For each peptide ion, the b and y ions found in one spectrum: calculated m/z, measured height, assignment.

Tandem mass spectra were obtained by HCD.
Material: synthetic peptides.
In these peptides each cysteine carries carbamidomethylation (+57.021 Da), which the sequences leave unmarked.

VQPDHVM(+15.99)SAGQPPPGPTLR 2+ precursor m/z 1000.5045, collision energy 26
175.119 51 y1
228.134 53 b2
577.273 39 b5
640.378 43 y6
676.341 105 b6
737.430 79 y7
780.901 126 y15^2
823.377 41 b7
834.483 723 y8
886.941 999 y17^2
910.409 14 b8
962.542 12 y9
981.446 61 b9
1019.563 68 y10
1090.600 15 y11
1166.526 426 b11
1177.632 41 y12
1324.668 81 y13
1423.736 12 y14

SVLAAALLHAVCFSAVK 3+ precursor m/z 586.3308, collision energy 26
147.113 16 y1
159.113 292 y3^2
187.108 198 b2
246.181 4 y2
300.192 82 b3
371.229 19 b4
509.761 32 y9^2
551.319 6 y5
566.303 30 y10^2
622.845 42 y11^2
658.363 112 y12^2
693.882 350 y13^2
711.349 11 y6
729.400 535 y14^2
785.942 999 y15^2
810.418 27 y7
881.455 36 y8
1018.514 51 y9
1131.598 17 y10
1244.682 5 y11

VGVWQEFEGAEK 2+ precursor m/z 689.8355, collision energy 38
147.113 429 y1
157.097 501 b2
256.166 180 b3
276.155 228 y2
347.193 166 y3
404.214 999 y4
442.245 150 b4
533.257 462 y5
680.325 608 y6
809.368 637 y7
937.426 468 y8
1123.505 335 y9

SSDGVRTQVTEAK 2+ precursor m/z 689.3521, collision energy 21
147.113 133 y1
218.150 531 y2
347.193 71 y3
448.240 131 y4
544.807 999 y10^2
580.781 77 b11^2
616.299 103 b12^2
930.464 100 b9
1031.512 68 b10
1160.554 500 b11
1231.591 171 b12

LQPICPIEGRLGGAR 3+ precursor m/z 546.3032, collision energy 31
175.119 9 y1
242.150 105 b2
343.706 16 y7^2
408.228 4 y8^2
513.296 92 y10^2
593.311 180 y11^2
649.854 47 y12^2
686.406 6 y7
698.380 999 y13^2
762.409 4 y14^2
1025.585 6 y10

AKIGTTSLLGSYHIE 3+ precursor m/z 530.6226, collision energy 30
148.060 59 y1
200.139 70 b2
261.145 27 y2
313.223 25 b3
324.653 35 y5^2
330.190 15 b7^2
353.164 25 y6^2
370.245 14 b4
386.732 12 b8^2
398.203 196 y3
409.706 75 y7^2
471.293 25 b5
561.267 103 y4
572.340 30 b6
648.299 133 y5
659.372 287 b7
705.320 999 y6
772.456 447 b8
818.404 284 y7
885.540 21 b9
931.488 26 y8